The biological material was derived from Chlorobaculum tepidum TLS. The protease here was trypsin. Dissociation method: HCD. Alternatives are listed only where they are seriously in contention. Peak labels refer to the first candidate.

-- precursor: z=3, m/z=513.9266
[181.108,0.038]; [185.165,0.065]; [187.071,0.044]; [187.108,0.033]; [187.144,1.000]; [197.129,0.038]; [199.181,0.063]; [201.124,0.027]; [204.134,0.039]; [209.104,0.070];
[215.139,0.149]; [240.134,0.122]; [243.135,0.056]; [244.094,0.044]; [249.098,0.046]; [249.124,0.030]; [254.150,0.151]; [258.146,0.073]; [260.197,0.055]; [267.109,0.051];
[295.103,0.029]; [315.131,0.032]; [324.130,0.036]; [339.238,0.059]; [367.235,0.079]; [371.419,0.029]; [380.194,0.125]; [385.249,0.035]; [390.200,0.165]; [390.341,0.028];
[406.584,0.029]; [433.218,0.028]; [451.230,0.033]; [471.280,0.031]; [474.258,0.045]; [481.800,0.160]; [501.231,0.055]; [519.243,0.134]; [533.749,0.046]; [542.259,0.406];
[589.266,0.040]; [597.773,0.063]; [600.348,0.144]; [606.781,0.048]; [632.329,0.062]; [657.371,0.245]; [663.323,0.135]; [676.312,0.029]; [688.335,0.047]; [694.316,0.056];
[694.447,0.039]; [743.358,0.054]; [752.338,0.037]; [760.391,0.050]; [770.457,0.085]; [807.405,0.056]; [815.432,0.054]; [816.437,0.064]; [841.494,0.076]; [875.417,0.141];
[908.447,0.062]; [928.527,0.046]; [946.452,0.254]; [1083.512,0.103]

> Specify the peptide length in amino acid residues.
Residues: 14.

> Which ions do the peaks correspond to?
mz,ion
181.108,HA-CO internal
187.071,AD internal
187.144,a2+
197.129,b2-H2O+
209.104,HA internal
215.139,b2+
243.135,LE internal
244.094,DQ internal
249.098,EH-H2O internal
258.146,y2-H2O+
267.109,EH internal
315.131,ADQ internal
324.130,HAD internal
380.194,LEH internal
390.200,y4+
451.230,LEHA internal
501.231,y5-H2O+
519.243,y5+
533.749,y10-NH3++
542.259,y10++
597.773,y11-H2O++
606.781,y11++
632.329,y6+
663.323,y12++
688.335,b13-H2O++
743.358,y7-NH3+
760.391,y7+
875.417,y8+
908.447,b8+
946.452,y9+
1083.512,y10+

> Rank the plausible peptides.
TILEHADQIEGGEK
Match probability: 99%
Looks chimeric with: VSALGPGGLTR/2 at m/z 514.30, with b2+ 187.108, y6+ 600.348, y7+ 657.371, y8+ 770.457, y9+ 841.494, y10+ 928.527